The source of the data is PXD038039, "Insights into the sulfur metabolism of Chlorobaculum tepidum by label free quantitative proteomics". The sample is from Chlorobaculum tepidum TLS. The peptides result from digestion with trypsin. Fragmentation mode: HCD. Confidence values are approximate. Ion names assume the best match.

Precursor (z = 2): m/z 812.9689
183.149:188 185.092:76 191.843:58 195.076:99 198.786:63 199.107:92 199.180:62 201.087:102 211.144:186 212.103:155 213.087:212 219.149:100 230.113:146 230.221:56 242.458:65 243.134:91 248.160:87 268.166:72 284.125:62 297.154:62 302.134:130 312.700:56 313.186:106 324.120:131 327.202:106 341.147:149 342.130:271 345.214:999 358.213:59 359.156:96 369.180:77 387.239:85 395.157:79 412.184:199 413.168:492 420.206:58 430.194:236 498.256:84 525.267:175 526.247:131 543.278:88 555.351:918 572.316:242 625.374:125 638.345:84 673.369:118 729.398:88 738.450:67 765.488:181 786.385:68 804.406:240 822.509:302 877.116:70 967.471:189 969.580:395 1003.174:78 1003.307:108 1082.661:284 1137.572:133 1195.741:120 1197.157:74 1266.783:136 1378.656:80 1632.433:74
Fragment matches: 183.149 is int(PI-CO), 199.107 is int(PT), 201.087 is int(EA), 211.144 is int(PI), 212.103 is b2-H2O, 213.087 is b2-NH3, 230.113 is b2, 248.160 is y2, 268.166 is int(GPI), 284.125 is int(TEA-H2O), 302.134 is int(TEA), 327.202 is y3-H2O, 341.147 is b3-H2O, 342.130 is b3-NH3, 345.214 is y3, 359.156 is b3, 412.184 is b4-H2O, 413.168 is b4-NH3, 430.194 is b4, 525.267 is b5-H2O, 526.247 is b5-NH3, 543.278 is b5, 555.351 is y5, 638.345 is b6-H2O, 765.488 is y7, 822.509 is y8, 969.580 is y9, 1082.661 is y10, 1195.741 is y11, 1266.783 is y12
Sequences that fit: {"QTEAIIFGPIPLPTK": "99%"}
Mods: none; Calculated monoisotopic mass: 1623.9236 Da; Cleavages seen: 10 of 14; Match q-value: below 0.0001; Order not fixed by the main ion series: Q1-T2, P9-I10, P11-L12, T14-K15